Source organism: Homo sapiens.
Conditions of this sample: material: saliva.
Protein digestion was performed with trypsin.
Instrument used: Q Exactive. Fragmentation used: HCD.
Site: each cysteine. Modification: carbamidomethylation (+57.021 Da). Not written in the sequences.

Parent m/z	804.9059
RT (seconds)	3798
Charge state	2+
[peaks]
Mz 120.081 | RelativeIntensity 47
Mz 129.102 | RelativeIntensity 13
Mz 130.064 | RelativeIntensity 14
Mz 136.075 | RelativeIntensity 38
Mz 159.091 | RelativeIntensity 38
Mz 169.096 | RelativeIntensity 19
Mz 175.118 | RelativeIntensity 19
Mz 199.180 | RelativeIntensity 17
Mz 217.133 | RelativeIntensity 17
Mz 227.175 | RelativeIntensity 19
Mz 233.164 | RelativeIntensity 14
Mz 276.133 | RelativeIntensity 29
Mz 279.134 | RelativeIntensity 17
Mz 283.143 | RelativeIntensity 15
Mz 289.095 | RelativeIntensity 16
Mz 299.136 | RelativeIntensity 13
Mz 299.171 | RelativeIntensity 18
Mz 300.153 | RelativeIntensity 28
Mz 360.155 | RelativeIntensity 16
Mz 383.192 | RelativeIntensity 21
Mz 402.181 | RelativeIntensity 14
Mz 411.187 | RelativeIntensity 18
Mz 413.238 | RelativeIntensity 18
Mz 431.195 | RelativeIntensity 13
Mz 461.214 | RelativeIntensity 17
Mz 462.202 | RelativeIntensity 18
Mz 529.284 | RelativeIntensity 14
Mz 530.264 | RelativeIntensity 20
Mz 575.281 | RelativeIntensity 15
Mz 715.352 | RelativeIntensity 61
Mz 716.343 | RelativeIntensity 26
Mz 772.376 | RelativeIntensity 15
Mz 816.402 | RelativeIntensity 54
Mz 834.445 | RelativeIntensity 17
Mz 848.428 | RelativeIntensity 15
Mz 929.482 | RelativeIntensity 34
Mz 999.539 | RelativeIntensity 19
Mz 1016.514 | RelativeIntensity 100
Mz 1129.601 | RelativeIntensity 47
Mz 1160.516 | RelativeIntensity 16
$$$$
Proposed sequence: AASSYLSLTPEQWR - 0.90
Modified residues: none | Intensity explained: 45% | Backbone bonds with an ion: 6 of 13 | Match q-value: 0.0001 | Organism: Homo sapiens | Observed mass: 1607.797 Da
Ions assigned:
y1: 175.118
y5: 715.352
y6: 816.402
y7: 929.482
y8: 1016.514
y9: 1129.601
b4-H2O: 299.136
b5-H2O: 462.202
b6-H2O: 575.281
imm(Y): 136.075
imm(W): 159.091